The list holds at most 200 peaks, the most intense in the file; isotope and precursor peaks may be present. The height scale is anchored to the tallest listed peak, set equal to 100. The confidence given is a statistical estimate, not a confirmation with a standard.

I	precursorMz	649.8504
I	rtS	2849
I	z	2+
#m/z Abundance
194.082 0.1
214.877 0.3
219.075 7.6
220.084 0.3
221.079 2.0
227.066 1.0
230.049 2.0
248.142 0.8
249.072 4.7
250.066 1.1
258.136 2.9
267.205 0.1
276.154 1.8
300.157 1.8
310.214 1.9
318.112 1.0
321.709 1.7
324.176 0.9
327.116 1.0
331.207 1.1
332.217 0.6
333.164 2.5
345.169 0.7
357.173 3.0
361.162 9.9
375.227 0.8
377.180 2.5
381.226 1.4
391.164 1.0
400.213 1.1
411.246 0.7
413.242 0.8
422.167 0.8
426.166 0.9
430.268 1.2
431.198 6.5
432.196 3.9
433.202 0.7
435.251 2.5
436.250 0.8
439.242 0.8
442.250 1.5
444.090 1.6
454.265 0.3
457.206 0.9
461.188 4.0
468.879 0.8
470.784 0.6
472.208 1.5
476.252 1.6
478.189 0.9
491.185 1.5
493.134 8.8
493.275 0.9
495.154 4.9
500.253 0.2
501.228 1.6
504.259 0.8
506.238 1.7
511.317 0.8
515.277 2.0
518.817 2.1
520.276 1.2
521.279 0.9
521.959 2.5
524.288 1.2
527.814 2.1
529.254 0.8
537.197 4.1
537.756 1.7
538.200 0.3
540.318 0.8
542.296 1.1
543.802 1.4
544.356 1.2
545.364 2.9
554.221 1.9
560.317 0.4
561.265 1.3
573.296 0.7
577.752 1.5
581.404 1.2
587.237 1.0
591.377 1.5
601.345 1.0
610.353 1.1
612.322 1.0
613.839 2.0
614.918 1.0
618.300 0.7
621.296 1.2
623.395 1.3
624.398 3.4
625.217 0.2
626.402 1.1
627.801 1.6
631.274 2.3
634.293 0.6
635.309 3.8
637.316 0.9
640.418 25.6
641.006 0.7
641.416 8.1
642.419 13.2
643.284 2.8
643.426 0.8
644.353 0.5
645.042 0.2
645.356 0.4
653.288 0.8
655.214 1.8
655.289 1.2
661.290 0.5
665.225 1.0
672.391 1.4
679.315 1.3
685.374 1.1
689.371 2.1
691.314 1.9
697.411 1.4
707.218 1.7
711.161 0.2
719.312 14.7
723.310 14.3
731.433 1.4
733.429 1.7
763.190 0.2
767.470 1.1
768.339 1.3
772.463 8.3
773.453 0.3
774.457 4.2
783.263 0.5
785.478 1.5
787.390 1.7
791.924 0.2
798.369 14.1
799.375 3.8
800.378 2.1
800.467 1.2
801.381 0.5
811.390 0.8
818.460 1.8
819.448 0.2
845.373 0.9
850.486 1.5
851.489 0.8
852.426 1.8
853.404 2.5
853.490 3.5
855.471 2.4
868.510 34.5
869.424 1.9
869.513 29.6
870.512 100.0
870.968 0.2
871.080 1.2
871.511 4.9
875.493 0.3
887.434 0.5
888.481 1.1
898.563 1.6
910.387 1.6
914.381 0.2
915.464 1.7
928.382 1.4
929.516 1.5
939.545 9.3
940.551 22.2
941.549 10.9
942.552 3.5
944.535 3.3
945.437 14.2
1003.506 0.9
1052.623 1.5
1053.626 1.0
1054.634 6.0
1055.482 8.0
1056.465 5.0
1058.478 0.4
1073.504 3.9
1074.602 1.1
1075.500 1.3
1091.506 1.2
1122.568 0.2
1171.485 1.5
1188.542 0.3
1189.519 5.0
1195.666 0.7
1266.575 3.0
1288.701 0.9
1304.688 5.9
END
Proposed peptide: DMLAPMPIVGVR (confidence 90%)
Calculated monoisotopic mass: 1297.6886 Da
Intensity explained: 19%
Cleavages seen: 6 of 11
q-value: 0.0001
Order not shown by the fragments: D1-M2, P5-M6, P7-I8, G10-R12
Assigned peaks: y8 = 868.510, y8+i = 869.513, y6 = 640.418, y9 = 939.545, y6+i = 641.416, b4 = 431.198, b8 = 869.424, y10 = 1052.623, y6-NH3 = 623.395, y3 = 331.207, y10+i = 1053.626

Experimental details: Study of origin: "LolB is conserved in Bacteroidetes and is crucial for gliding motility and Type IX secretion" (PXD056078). Sampled organism(s): Flavobacterium johnsoniae. Enzyme used for proteolysis: trypsin. Mass spectrometer used: timsTOF Pro.